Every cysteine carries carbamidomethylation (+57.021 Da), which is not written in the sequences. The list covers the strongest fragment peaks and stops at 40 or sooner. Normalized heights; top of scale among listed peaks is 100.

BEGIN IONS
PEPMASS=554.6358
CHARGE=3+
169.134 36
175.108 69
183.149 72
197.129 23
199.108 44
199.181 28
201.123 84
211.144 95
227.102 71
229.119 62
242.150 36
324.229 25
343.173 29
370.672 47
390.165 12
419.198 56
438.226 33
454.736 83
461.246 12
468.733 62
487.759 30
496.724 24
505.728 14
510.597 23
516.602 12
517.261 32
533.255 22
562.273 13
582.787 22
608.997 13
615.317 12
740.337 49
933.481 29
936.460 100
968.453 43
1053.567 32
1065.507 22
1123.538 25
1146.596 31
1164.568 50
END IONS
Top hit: VEPYEVHNPVPLIVG
Est. probability: 90%
Molecular formula: C78H120N18O22 | Calculated mass: 1660.8825 Da | Explained intensity: 29% | Order taken from the database: V1-E2, P3-N8, P11-I13, V14-G15
Labelled peaks: 175.108 y2, 201.123 a2, 229.119 b2, 324.229 int PLI, 390.165 int EPY, 533.255 b9++, 582.787 b10++, 740.337 int PYEVHN, 968.453 b8, 1065.507 b9, 1164.568 b10

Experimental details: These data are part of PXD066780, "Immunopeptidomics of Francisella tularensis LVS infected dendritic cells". No protease was used to prepare these peptides. The spectra were recorded on Q Exactive.